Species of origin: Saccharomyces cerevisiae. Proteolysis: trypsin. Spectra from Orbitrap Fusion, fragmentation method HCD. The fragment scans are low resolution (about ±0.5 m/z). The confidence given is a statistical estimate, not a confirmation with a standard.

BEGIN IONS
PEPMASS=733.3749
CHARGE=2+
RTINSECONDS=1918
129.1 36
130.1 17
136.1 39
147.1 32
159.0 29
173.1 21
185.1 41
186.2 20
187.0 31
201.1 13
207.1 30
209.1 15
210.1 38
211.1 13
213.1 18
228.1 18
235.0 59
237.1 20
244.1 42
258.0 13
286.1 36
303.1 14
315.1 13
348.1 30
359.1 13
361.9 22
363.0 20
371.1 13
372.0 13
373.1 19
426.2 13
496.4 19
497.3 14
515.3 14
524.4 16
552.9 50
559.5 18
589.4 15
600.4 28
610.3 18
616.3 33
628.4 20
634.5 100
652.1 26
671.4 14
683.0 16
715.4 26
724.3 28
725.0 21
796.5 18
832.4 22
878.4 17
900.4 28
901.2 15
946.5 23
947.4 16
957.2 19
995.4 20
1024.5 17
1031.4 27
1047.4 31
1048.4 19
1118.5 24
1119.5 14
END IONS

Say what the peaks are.
y(1) = 147.1, y(5) = 589.4, y(8) = 946.5, y(9) = 1047.4, y(9)(2+) = 524.4, y(10) = 1118.5, y(11)(2+) = 616.3, b(2) = 235.0, b(3) = 348.1, y(1)-H2O = 129.1, a(2) = 207.1, y(4)-NH3 or y(9)-H2O(2+) = 515.3, prec-H2O(2+) = 724.3, immonium W = 159.0, y(8) isotope = 947.4, y(9) isotope = 1048.4, y(10) isotope = 1119.5

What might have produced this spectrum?
YALATGNWGEQKK
Probability correct: 0.99

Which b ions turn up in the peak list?
b2 and b3.

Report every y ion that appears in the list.
y1, y5, y8, y9, y10 and y11.

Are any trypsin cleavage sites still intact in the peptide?
The missed-cleavage count is 1, with no cut after K12.

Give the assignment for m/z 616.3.
m/z 616.3 is identified as y(11)(2+), representing the last 11 residues (LATGNWGEQKK), charge 2+.